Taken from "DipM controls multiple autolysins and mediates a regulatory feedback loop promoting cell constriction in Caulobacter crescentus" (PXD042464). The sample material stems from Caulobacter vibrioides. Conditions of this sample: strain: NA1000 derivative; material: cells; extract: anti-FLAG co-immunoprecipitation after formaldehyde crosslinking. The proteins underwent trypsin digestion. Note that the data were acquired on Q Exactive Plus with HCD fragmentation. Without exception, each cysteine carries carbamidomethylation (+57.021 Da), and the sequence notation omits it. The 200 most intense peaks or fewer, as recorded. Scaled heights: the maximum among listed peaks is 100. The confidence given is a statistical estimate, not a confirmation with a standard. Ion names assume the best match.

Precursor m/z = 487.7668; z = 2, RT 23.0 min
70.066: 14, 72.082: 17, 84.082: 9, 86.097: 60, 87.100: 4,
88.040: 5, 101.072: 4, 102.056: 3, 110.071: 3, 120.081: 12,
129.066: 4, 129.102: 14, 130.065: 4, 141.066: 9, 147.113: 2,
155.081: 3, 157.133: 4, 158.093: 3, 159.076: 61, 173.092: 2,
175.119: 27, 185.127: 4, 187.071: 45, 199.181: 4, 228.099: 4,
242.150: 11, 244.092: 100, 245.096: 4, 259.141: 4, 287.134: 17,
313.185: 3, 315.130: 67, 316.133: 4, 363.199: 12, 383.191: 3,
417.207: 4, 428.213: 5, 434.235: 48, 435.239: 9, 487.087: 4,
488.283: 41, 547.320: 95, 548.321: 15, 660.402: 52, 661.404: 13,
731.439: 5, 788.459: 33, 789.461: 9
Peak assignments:
* 175.119 = y1
* 363.199 = y3
* 434.235 = y4
* 547.320 = y5
* 660.402 = y6
* 731.439 = y7
* 788.459 = y8
* 187.071 = b2
* 244.092 = b3
* 315.130 = b4
* 428.213 = b5
* 158.093 = y1-17
* 259.141 = y2-17
* 417.207 = y4-17
* 88.040 = a1
* 159.076 = a2
* 287.134 = a4
* 101.072 = AG-28 internal
* 129.066 = AG internal
* 157.133 = AI-28 internal
* 185.127 = AI internal
* 242.150 = GAI internal
* 313.185 = AGAI internal
* 86.097 = Imm-L/I
* 87.100 = Imm-L/I isotope
* 245.096 = b3 isotope
* 316.133 = b4 isotope
* 435.239 = y4 isotope
* 548.321 = y5 isotope
* 661.404 = y6 isotope
* 789.461 = y8 isotope
Hits:
1. DAGAIIASTR	confident
Theoretical neutral mass: 973.5193 Da | Precursor mass error: -0.2 ppm | Intensity explained: 83% | Bonds covered: 7 of 9 | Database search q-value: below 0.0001 | From protein: Phosphoglycerate mutase (CCNA_02152, A0A0H3C9Z2) | Protein positions: 83-92 | Organism: Caulobacter vibrioides | Neutral mass: 973.519 Da